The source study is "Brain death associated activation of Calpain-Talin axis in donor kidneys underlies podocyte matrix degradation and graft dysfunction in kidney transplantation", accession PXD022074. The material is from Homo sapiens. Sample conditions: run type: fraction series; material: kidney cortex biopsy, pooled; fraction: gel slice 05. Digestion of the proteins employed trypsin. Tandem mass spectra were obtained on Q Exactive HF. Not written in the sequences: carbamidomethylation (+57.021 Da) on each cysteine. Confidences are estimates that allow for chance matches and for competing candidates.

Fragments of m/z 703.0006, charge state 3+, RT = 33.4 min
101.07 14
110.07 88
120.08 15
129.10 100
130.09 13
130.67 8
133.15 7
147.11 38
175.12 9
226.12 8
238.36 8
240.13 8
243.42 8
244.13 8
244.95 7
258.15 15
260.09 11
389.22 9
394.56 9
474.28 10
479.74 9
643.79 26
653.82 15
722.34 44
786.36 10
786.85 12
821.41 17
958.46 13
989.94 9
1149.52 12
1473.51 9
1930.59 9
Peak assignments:
147.11  y1 +K
389.22  y3 +NQ
722.34  y6 +GEF
821.41  y7 +V
958.46  y8 +H
479.74  y8^2
989.94  y18^2
244.13  b2 +KD
1149.52  b11
643.79  b12^2 +H
786.36  b15^2 +VGE
129.10  y1-18
130.09  y1-17
258.15  y2-17
226.12  b2-18
260.09  internal DGS
101.07  Imm-Q
110.07  Imm-H
120.08  Imm-F
Candidate: KDGSINTSQSMHVGEFNQK, highly likely
PTMs: none
Chemical formula: C87H139N27O32S
Calculated mass: 2105.9800 Da
Precursor error: -0.0 ppm
Backbone bonds with an ion: 8 of 18
Precursor neutral mass: 2105.980 Da
Residues whose order the peaks leave open: G3-M11, G14-E15, N17-Q18